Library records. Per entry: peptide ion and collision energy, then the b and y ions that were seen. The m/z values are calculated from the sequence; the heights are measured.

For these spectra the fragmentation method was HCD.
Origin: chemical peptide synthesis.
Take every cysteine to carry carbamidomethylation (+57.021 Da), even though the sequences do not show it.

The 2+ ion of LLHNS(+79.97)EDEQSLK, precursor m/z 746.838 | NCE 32
147.113 36 y1
227.175 3 b2
260.197 19 y2
347.229 27 y3
364.234 65 b3
475.287 13 y4
478.277 12 b4
604.330 21 y5
633.754 100 y10++
690.296 16 y11++
719.357 12 y6
848.400 13 y7
889.345 12 b7
1015.398 12 y8
1018.388 8 b8
1129.441 16 y9
1146.446 4 b9
1233.478 4 b10
1266.500 8 y10

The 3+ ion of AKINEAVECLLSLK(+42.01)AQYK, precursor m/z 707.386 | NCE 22
147.113 13 y1
200.139 5 b2
310.176 16 y2
396.734 4 y6++
438.235 12 y3
440.250 26 y7++
496.792 23 y8++
508.247 19 b9++
509.272 41 y4
556.309 6 b5
564.790 20 b10++
621.332 17 b11++
679.377 62 y5
726.414 7 b7
792.461 33 y6
806.442 14 b14++
855.457 5 b8
879.493 100 y7
992.578 30 y8
1015.488 21 b9
1128.572 39 b10
1241.656 7 b11

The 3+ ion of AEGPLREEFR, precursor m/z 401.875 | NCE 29
175.119 7 y1
201.087 10 b2
322.187 15 y2
368.690 3 y5++
425.233 4 y6++
451.230 2 y3
473.759 9 y7++
502.270 100 y8++
566.791 27 y9++
580.273 4 y4

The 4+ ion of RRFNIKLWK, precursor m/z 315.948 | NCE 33
147.113 36 y1
157.108 16 b2++
230.643 15 b3++
287.664 100 b4++
310.199 3 b7+++
313.210 2 b2
333.192 31 y2
344.206 6 b5++
408.254 44 b6++
446.276 8 y3
460.278 5 b3
464.796 3 b7++
574.321 8 b4
687.405 7 b5

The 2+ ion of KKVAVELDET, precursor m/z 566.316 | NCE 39
120.066 100 y1
249.108 6 y2
257.197 35 b2
356.266 33 b3
364.135 2 y3
384.753 1 b7++
427.303 28 b4
442.266 9 b8++
526.371 38 b5
655.414 37 b6
768.498 12 b7
883.525 25 b8
1012.567 5 b9

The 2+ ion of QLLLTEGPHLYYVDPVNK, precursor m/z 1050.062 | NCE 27
147.113 3 y1
242.150 17 b2
261.156 23 y2
355.234 17 b3
457.277 100 y4
468.318 3 b4
572.304 13 y5
816.407 7 y14++
834.436 7 y7
872.949 7 y15++
929.491 10 y16++
997.499 7 y8
1102.625 7 b10
1110.583 7 y9
1344.695 10 y11
1401.716 23 y12
1527.821 7 b13
1530.759 7 y13
1631.806 13 y14
1642.848 30 b14
1744.891 7 y15

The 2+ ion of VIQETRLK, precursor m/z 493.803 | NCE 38
147.113 19 y1
213.160 11 b2
341.218 2 b3
387.727 5 y6++
416.298 3 y3
444.269 5 y7++
517.346 25 y4
646.388 40 y5
774.447 100 y6
887.531 14 y7

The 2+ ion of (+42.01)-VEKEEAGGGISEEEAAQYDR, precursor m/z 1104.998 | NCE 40
175.119 100 y1
290.146 9 y2
399.224 6 b3
453.209 21 y3
528.266 34 b4
581.268 16 y4
652.305 20 y5
657.309 13 b5
723.342 54 y6
852.385 27 y7
981.427 28 y8
1110.470 13 y9
1197.502 36 y10
1310.586 11 y11
1367.607 14 y12
1424.629 15 y13
1481.650 45 y14
1552.687 31 y15
1681.730 10 y16

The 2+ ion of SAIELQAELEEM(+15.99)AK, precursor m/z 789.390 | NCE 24
147.113 7 y1
159.076 11 b2
218.150 9 y2
272.160 47 b3
365.185 16 y3
401.203 83 b4
494.228 27 y4
514.287 45 b5
532.750 4 y9++
589.292 9 y10++
623.271 35 y5
642.346 19 b6
653.813 6 y11++
710.355 17 y12++
713.383 20 b7
736.355 39 y6
842.425 11 b8
865.397 54 y7
936.434 100 y8
955.509 6 b9
1064.493 76 y9
1084.552 4 b10
1177.577 48 y10
1213.595 2 b11
1306.620 33 y11
1360.630 2 b12
1419.704 3 y12

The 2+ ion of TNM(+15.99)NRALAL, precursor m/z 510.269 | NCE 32
132.102 100 y1
203.139 66 y2
216.098 55 b2
317.142 30 b5++
352.661 60 b6++
409.203 18 b7++
543.361 9 y5
633.277 19 b5
657.404 41 y6
704.314 60 b6
804.440 50 y7
817.398 50 b7
888.436 33 b8

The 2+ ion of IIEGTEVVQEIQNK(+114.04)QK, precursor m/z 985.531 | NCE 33
147.113 9 y1
227.175 38 b2
275.171 7 y2
356.218 14 b3
514.287 7 b5
517.309 31 y3
631.352 52 y4
643.330 23 b6
664.370 6 y10++
742.398 37 b7
759.411 53 y5
872.495 41 y6
928.989 6 y15++
969.525 5 b9
1001.537 53 y7
1098.568 7 b10
1129.596 79 y8
1211.652 16 b11
1228.664 100 y9
1327.733 48 y10
1456.775 23 y11
1557.823 11 y12
1614.845 9 y13
1743.887 13 y14

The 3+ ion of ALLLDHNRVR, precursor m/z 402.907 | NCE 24
175.119 1 y1
185.128 9 b2
298.213 1 b3
341.199 16 y5++
398.712 8 y6++
455.254 31 y7++
511.796 100 y8++
568.338 9 y9++

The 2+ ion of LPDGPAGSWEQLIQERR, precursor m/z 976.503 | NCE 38
175.119 19 y1
211.144 2 b2
326.171 1 b3
331.220 9 y2
383.193 1 b4
460.263 1 y3
588.321 1 y4
629.339 1 y9++
701.365 4 y11++
736.884 1 y12++
785.410 4 y13++
813.921 100 y14++
871.434 7 y15++
919.961 9 y16++
942.548 3 y7